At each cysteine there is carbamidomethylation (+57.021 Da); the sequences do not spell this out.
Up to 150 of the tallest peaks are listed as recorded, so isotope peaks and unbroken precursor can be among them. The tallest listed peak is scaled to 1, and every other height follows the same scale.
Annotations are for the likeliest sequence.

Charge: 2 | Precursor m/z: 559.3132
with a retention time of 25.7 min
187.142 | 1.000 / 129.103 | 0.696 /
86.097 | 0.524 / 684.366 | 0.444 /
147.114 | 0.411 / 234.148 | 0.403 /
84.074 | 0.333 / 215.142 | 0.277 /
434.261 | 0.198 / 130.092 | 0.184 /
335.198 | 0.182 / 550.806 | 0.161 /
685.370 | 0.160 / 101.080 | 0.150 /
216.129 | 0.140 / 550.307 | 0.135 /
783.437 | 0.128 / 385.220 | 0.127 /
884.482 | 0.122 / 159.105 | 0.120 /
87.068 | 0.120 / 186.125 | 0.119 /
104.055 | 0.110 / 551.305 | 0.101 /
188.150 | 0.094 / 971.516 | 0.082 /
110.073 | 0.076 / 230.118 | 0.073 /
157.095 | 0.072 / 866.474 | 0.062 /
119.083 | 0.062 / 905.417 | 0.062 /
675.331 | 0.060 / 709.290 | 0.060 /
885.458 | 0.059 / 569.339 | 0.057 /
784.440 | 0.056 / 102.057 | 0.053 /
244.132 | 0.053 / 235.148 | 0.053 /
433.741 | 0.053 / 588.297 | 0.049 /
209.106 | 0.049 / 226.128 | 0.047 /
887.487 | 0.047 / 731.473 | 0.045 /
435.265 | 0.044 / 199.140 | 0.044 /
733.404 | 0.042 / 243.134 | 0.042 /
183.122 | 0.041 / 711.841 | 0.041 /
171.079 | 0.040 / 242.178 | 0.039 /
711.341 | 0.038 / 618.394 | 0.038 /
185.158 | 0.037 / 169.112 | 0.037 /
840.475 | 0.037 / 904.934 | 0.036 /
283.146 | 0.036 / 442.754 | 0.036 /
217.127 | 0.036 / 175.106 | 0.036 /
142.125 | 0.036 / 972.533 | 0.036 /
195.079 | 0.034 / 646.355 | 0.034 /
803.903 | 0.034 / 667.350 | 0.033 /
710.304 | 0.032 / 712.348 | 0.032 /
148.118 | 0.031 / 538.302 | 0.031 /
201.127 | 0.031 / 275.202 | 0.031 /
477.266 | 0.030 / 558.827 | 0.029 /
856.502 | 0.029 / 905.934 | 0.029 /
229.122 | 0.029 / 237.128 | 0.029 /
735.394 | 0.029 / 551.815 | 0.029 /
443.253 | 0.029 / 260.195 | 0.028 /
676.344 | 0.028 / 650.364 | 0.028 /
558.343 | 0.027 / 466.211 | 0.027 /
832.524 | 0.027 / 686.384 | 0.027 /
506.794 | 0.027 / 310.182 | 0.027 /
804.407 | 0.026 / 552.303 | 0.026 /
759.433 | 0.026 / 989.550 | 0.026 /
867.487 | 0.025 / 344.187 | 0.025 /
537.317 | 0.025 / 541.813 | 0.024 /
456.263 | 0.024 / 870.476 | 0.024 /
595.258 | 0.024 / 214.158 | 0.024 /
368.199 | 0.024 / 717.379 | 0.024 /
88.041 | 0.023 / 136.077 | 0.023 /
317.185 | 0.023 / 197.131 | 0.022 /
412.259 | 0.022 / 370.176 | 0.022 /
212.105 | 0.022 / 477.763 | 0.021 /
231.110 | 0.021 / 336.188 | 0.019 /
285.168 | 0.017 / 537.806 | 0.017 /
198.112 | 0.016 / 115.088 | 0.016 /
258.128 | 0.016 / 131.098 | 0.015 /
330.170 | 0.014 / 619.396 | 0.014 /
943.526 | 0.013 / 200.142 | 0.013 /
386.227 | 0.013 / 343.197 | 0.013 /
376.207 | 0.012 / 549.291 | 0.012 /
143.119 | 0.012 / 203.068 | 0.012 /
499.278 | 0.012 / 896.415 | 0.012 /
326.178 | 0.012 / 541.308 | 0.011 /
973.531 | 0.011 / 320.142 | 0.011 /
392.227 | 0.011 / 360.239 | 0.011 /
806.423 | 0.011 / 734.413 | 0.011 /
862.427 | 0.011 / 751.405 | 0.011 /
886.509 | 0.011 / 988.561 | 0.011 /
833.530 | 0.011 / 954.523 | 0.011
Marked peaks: 147.114 (y1 +K); 234.148 (y2 +S); 335.198 (y3 +T); 434.261 (y4 +V); 549.291 (y5 +D); 733.404 (y7 +AI); 385.220 (b3 +RID); 456.263 (b4 +A); 569.339 (b5 +I); 684.366 (b6 +D); 783.437 (b7 +V); 392.227 (b7++); 884.482 (b8 +T); 442.754 (b8++); 971.516 (b9 +S); 129.103 (y1-H2O); 317.185 (y3-H2O); 943.526 (y9-H2O); 368.199 (b3-NH3); 667.350 (b6-NH3); 866.474 (b8-H2O); 433.741 (b8-H2O++); 477.266 (b9-H2O++); 550.307 (precursor-H2O++); 550.806 (precursor-NH3++); 86.097 (L/I immonium); 88.041 (D immonium); 148.118 (y1 iso1); 435.265 (y4 iso1); 443.253 (b8++ iso1); 477.763 (b9-H2O++ iso1); 551.305 (precursor-NH3++ iso1); 685.370 (b6 iso1); 734.413 (y7 iso1); 784.440 (b7 iso1)
Candidate: RIDAIDVTSK, 99%
Modified residues: none; Precursor mass error: -1.8 ppm; Explained intensity: 44%; Bond coverage: 7 of 9; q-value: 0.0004; Protein match: Respiratory nitrate reductase 1 beta chain (narH, P11349); Protein's organism: Escherichia coli; Neutral mass: 1116.612 Da

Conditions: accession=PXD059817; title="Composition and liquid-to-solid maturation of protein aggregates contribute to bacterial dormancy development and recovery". The sample is from Escherichia coli. Cells lysed by homogenizer and sonication; aggregate pellet washed with Triton X-100/deoxycholate, solubilized in 8 M urea, reduced, alkylated, trypsin digested, C18 cleaned; nano-LC C18 reverse phase, Q Exactive HF positive mode DDA top 10. Peptides were generated by digestion with trypsin. These spectra were measured on Q Exactive HF.